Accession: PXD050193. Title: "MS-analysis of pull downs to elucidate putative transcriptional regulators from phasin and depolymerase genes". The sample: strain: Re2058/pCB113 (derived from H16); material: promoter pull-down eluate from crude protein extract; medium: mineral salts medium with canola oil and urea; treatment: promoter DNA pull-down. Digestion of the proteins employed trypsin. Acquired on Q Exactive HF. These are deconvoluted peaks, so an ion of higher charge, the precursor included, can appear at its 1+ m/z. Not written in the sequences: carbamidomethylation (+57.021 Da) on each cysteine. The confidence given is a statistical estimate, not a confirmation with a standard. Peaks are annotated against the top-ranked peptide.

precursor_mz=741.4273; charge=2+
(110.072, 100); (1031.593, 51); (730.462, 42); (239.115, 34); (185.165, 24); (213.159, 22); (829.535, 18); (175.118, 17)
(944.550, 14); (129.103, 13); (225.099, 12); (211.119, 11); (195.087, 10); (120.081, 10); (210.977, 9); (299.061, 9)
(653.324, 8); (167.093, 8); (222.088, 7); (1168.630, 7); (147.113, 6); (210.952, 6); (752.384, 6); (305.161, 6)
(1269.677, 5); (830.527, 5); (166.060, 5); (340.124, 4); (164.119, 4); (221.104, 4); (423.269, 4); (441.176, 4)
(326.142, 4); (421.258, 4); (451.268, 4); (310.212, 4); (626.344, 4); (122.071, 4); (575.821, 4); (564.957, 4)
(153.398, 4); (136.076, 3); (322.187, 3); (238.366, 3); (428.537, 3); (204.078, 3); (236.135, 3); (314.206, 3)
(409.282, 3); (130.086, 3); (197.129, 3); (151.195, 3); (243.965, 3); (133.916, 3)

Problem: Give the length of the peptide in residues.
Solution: It has 13 residues.

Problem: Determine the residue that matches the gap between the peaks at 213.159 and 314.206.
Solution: With a residue mass of 101.048, threonine (T) matches the gap of 101.047.

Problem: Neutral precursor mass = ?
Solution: 1480.840 Da, found by subtracting 1.00728 from the m/z and multiplying the difference by 2.

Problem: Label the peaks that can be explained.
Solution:
  110.072 Imm-H
  120.081 Imm-F
  175.118 y1
  185.165 a2
  197.129 int. VP
  211.119 int. TH-CO
  213.159 b2
  221.104 int. TH-H2O
  225.099 int. HS
  239.115 int. TH
  305.161 y2-NH3
  310.212 int. PVL
  314.206 b3
  322.187 y2
  326.142 int. THS
  340.124 int. HSD
  409.282 int. VPVL
  421.258 y3
  423.269 a4
  451.268 b4
  575.821 y10-H2O²⁺
  626.344 y11-H2O²⁺
  653.324 b6
  730.462 y6
  752.384 b7
  829.535 y7
  944.550 y8
  1031.593 y9
  1168.630 y10
  1269.677 y11

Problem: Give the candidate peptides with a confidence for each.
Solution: VLTHSDVPVLVFR
P(correct): 0.99